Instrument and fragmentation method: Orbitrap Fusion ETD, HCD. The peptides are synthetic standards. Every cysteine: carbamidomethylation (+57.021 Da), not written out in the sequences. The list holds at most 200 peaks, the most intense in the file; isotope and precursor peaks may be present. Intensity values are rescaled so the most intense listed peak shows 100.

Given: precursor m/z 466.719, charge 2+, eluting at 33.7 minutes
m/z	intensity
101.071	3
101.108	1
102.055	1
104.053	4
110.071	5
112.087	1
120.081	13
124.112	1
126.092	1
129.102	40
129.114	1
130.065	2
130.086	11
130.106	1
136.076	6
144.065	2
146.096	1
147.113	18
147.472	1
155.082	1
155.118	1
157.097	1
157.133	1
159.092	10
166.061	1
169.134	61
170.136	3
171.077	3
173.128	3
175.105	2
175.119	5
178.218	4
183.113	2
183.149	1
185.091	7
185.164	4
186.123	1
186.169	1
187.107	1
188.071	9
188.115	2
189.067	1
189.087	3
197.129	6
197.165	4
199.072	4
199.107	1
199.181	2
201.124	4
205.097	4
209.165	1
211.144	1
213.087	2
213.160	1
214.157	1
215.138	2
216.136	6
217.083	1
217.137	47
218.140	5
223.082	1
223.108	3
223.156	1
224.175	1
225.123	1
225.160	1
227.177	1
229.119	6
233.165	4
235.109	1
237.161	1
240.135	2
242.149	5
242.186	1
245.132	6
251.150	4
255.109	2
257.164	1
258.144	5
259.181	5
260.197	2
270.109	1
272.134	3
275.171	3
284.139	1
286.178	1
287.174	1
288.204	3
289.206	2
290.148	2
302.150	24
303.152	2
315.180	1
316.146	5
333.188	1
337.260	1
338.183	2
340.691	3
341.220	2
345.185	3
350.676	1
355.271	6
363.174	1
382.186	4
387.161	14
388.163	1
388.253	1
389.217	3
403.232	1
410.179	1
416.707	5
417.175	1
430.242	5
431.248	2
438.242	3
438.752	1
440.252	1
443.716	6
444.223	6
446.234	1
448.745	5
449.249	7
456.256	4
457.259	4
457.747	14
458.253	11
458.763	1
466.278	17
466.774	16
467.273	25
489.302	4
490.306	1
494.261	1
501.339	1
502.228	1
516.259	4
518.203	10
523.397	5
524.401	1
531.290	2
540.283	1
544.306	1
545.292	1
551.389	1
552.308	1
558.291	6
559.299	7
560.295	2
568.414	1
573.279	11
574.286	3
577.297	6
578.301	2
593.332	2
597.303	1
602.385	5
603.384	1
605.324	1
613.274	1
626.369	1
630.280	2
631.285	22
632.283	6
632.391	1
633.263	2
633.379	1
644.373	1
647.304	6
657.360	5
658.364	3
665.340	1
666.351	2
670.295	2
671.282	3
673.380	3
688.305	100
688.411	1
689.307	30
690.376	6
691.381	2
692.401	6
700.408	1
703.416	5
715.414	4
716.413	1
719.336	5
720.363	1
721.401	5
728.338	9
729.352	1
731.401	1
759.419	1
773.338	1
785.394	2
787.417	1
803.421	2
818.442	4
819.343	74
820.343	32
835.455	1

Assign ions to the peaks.
y1	205.097
y2	302.150
y3	417.175
y4	573.279
y5	688.305
y6	819.343
y6(2+)	410.179
b2	245.132
b4	516.259
b5	631.285
b5(2+)	316.146
b6	728.338
y2-18	284.139
y5-18	670.295
y5-17	671.282
b5-18	613.274
a2	217.137
internal DP-28	185.091
internal DP	213.087
internal DR	272.134
internal DRD	387.161
internal MDRD	518.203
immonium M	104.053
immonium R-17	112.087
immonium R	129.114
immonium W	159.092
a2+i	218.140
y2+i	303.152
internal DRD+i	388.163
y4+i	574.286
b5+i	632.283
y5+i	689.307
y6+i	820.343

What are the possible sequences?
1) LMDRDPW, secure, 99%

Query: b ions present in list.
b2, b4, b5 and b6.